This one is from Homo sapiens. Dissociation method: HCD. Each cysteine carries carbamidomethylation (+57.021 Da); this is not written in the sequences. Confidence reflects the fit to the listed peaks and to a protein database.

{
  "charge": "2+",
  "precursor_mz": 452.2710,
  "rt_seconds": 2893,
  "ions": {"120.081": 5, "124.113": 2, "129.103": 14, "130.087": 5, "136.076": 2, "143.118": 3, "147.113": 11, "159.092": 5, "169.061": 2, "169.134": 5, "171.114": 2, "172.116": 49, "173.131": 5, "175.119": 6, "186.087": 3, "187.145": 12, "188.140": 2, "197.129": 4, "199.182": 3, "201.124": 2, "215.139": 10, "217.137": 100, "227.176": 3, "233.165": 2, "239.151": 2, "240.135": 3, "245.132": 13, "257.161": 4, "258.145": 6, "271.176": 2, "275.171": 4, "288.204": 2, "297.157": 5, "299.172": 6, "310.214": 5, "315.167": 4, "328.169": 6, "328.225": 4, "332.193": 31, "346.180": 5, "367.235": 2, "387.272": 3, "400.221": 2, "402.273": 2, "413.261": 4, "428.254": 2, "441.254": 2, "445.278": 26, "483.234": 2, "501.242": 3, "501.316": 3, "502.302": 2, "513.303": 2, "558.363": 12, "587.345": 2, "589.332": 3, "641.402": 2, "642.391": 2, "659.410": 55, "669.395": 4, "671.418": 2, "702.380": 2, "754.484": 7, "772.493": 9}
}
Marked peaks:
- 147.113: y1+
- 275.171: y2+
- 332.193: y3+
- 445.278: y4+
- 558.363: y5+
- 659.410: y6+
- 772.493: y7+
- 245.132: b2+
- 346.180: b3+
- 129.103: y1-H2O+
- 130.087: y1-NH3+
- 257.161: y2-H2O+
- 258.145: y2-NH3+
- 315.167: y3-NH3+
- 428.254: y4-NH3+
- 641.402: y6-H2O+
- 754.484: y7-H2O+
- 328.169: b3-H2O+
- 441.254: b4-H2O+
- 217.137: a2+
- 143.118: internal-IG-CO
- 171.114: internal-IG
- 186.087: internal-GQ
- 187.145: internal-LT-CO
- 197.129: internal-LT-H2O
- 199.182: internal-LI-CO
- 215.139: internal-LT
- 227.176: internal-LI
- 299.172: internal-IGQ
- 310.214: internal-LTL-H2O
- 328.225: internal-LTL
Candidates, best first:
  MLTLIGQK (almost certain)
Modified residues: none
Chemical formula: C40H74N10O11S
Calculated monoisotopic mass: 902.5259 Da
Error: +1.7 ppm
Bonds covered: 7 of 7
Protein match: Xaa-Pro aminopeptidase 3 (XPNPEP3, Q9NQH7)
Residues: 388-395
Taxon: Homo sapiens
Neutral mass: 902.527 Da
Residues the ladder does not order: none